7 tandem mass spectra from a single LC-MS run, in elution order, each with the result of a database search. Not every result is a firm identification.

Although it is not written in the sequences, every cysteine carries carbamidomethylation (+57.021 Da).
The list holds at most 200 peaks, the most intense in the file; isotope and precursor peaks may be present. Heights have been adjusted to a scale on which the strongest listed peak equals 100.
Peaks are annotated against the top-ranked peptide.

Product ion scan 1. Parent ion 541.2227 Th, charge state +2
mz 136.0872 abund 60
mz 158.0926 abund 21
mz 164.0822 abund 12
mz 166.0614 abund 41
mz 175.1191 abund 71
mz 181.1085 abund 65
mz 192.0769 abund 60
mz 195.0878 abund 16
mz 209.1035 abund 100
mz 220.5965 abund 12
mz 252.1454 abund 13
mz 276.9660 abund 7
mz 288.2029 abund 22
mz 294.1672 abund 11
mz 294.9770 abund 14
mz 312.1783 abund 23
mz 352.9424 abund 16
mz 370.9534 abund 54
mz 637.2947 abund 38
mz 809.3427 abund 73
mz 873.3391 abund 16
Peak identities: 175.1191 -> y1, 873.3391 -> y7, 209.1035 -> b2, 158.0926 -> y1-NH3, 637.2947 -> y5-CH4SO, 809.3427 -> y7-CH4SO, 181.1085 -> a2
Peptide candidates:
  AHGDSEYM[Oxidation]R, fairly high
Mass error: +1.3 ppm | Neutral mass: 1080.431 Da

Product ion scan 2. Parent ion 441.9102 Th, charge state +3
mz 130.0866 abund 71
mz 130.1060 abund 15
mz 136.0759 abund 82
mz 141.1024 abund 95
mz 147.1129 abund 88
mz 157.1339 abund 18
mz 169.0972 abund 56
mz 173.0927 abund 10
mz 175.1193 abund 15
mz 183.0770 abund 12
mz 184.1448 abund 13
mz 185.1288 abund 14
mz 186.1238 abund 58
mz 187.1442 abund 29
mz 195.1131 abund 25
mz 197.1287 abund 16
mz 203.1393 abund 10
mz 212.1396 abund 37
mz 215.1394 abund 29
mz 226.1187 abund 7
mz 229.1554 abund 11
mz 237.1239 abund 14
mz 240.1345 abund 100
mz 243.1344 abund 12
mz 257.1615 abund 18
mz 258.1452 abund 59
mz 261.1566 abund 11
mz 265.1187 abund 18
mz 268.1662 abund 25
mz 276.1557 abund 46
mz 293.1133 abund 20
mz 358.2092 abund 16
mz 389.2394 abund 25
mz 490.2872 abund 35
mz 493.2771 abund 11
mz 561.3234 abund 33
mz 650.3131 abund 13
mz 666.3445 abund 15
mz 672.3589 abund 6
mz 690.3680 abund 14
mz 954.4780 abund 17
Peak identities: no ion series assigned
Peptide candidates: no confident match
Neutral mass: 1322.709 Da

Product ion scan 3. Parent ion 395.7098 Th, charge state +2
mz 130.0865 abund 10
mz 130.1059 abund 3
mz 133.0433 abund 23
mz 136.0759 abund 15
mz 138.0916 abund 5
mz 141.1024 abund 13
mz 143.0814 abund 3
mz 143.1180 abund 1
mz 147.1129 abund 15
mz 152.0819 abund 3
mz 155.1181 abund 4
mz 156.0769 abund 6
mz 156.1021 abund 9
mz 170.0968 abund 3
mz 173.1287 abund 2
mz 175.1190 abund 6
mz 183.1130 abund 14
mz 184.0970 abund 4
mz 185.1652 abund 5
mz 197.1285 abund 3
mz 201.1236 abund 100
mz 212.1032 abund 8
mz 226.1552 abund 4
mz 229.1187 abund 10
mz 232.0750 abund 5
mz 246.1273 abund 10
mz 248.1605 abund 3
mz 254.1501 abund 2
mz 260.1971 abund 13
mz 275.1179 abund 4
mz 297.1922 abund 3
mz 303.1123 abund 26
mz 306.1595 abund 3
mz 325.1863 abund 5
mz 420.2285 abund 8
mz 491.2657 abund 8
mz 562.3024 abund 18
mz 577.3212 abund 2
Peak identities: 147.1129 -> y1, 260.1971 -> y2, 420.2285 -> y3, 491.2657 -> y4, 562.3024 -> y5, 229.1187 -> b2, 130.0865 -> y1-NH3, 201.1236 -> a2, 143.0814 -> int(AA), 232.0750 -> int(AC), 303.1123 -> int(AAC), 133.0433 -> imm C(cam)
Peptide candidates:
  DLAACIK, fairly high
Mass error: -0.5 ppm | Neutral mass: 789.405 Da

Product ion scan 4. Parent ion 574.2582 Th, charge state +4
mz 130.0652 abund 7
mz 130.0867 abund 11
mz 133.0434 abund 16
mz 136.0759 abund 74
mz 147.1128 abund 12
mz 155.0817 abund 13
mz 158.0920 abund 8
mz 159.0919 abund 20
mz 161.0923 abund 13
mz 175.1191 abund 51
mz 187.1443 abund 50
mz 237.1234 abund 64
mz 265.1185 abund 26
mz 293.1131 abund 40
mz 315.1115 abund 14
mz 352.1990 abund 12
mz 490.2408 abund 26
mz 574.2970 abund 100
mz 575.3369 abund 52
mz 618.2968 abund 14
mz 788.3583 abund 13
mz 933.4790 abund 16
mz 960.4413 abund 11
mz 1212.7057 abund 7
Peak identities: no ion series assigned
Peptide candidates: none found
Neutral mass: 2293.004 Da

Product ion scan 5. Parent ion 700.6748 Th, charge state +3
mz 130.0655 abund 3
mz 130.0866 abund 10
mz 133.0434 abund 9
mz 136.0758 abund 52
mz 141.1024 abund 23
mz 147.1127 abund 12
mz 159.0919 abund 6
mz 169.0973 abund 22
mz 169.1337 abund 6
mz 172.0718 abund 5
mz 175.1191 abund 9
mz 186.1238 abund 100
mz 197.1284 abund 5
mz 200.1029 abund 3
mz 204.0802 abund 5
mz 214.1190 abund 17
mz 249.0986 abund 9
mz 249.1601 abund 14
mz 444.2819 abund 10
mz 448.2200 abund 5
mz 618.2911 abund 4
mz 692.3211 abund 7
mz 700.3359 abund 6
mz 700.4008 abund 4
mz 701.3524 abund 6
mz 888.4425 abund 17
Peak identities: no ion series assigned
Peptide candidates: none found
Neutral mass: 2099.003 Da

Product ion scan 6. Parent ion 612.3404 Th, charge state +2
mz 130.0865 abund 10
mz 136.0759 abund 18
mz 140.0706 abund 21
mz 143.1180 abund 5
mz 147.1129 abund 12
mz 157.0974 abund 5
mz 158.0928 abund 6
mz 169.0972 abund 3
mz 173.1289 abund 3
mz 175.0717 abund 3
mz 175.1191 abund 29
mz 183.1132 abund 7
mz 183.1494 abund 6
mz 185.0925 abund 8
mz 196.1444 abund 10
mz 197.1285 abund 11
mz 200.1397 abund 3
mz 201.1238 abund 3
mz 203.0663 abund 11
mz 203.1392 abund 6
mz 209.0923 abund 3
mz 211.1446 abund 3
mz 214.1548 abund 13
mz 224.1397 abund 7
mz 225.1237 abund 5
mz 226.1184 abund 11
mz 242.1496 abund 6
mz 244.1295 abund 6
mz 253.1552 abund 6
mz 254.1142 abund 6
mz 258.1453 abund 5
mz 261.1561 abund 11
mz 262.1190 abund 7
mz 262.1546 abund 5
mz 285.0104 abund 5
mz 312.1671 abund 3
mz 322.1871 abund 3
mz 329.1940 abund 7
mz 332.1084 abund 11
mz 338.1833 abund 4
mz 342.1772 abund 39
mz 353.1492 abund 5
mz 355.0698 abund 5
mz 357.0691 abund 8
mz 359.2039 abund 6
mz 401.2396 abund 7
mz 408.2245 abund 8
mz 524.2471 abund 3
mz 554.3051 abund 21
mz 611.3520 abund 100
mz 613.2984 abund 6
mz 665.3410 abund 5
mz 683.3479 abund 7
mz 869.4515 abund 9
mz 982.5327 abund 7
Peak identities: 175.1191 -> y1, 329.1940 -> y3, 554.3051 -> y6, 683.3479 -> y7, 342.1772 -> y7++, 869.4515 -> y9, 982.5327 -> y10, 242.1496 -> b2, 158.0928 -> y1-NH3, 312.1671 -> y3-NH3, 665.3410 -> y7-H2O, 224.1397 -> b2-H2O, 225.1237 -> b2-NH3, 214.1548 -> a2, 226.1184 -> int(PGA)
Peptide candidates:
  QLLSVEPGAPGR, fairly high
Mass error: -0.6 ppm | Neutral mass: 1222.666 Da

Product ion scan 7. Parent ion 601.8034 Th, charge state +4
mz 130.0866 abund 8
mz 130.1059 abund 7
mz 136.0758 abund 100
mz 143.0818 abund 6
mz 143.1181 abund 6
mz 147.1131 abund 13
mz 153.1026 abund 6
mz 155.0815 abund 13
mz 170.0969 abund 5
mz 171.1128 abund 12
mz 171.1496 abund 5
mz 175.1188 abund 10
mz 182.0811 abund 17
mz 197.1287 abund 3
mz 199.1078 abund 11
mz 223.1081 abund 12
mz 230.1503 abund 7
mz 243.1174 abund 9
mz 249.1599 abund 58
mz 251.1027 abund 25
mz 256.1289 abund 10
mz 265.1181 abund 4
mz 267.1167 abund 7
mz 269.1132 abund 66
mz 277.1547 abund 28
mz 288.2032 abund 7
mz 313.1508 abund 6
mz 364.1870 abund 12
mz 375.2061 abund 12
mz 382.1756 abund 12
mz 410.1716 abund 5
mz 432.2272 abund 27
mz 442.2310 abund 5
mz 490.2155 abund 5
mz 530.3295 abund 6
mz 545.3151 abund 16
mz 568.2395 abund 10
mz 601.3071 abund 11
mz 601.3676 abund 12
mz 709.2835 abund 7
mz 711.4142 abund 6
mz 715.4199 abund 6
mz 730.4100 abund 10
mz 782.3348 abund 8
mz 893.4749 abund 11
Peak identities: no ion series assigned
Peptide candidates: unassigned
Neutral mass: 2403.184 Da

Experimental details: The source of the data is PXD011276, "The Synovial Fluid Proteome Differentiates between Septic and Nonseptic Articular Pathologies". Species of origin: Equus caballus. Conditions of this sample: material: synovial fluid; health: osteoarthritis; extract: ProteoMiner low-abundance protein enrichment, on-bead tryptic digest. The protein sample was treated with trypsin for digestion. Instrument for these spectra: Q Exactive.